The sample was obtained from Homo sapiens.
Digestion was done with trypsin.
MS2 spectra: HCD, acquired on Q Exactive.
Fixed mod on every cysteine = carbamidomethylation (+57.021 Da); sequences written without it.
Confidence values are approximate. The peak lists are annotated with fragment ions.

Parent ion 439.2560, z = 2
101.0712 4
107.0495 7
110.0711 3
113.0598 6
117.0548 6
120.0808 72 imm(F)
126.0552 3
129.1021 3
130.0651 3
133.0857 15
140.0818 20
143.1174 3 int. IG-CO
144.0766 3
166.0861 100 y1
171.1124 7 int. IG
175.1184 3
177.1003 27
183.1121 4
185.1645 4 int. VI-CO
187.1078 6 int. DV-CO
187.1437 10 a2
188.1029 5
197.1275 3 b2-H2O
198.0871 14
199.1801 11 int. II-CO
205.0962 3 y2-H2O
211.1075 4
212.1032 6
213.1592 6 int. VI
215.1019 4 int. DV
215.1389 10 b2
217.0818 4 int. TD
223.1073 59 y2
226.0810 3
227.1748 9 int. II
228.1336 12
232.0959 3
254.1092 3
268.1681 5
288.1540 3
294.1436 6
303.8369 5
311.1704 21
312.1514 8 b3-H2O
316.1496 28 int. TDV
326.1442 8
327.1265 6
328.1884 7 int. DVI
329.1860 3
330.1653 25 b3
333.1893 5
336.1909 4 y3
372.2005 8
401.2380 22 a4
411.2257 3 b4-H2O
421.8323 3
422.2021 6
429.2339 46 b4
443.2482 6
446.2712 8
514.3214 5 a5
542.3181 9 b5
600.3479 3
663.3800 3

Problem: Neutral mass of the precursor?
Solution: Neutral mass: 876.497 Da; formula: (m/z − 1.00728) × 2.

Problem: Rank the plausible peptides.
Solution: ITDVIIGF
ID confidence: high